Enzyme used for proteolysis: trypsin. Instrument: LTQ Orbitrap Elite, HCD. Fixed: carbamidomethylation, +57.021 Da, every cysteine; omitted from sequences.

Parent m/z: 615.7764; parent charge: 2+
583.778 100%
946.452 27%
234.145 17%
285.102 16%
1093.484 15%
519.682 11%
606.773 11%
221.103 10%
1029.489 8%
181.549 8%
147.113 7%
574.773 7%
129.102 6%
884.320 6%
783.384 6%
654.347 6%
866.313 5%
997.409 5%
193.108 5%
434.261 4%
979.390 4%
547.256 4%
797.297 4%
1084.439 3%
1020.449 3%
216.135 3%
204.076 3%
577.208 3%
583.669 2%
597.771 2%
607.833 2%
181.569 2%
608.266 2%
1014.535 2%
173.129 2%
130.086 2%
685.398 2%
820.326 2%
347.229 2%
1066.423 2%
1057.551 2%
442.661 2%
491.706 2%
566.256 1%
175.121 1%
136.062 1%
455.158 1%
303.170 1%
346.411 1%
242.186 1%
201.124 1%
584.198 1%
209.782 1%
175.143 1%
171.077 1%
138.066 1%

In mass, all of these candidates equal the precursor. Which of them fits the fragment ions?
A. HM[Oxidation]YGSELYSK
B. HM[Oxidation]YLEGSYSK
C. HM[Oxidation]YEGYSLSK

Final answer: C, HM[Oxidation]YEGYSLSK. b and y ions matched: 9 for A, 9 for B and 14 for C.

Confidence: 99%
Interpreted peaks: y(1)-H2O at 129.102, y(1)-NH3 at 130.086, y(1) at 147.113, int. SL-CO at 173.129, int. SL at 201.124, y(2)-H2O at 216.135, b(2)-CH4SO at 221.103, y(2) at 234.145, b(2) at 285.102, y(3) at 347.229, y(4) at 434.261, b(4) at 577.208, p-CH4SO 2+ at 583.778, p-H2O 2+ at 606.773, y(6) at 654.347, y(7) at 783.384, b(6) at 797.297, b(7)-CH4SO at 820.326, b(7)-H2O at 866.313, b(7) at 884.320, y(8) at 946.452, b(8)-H2O at 979.390, b(8) at 997.409, b(9)-CH4SO at 1020.449, y(9)-CH4SO at 1029.489, b(9)-H2O at 1066.423, b(9) at 1084.439, y(9) at 1093.484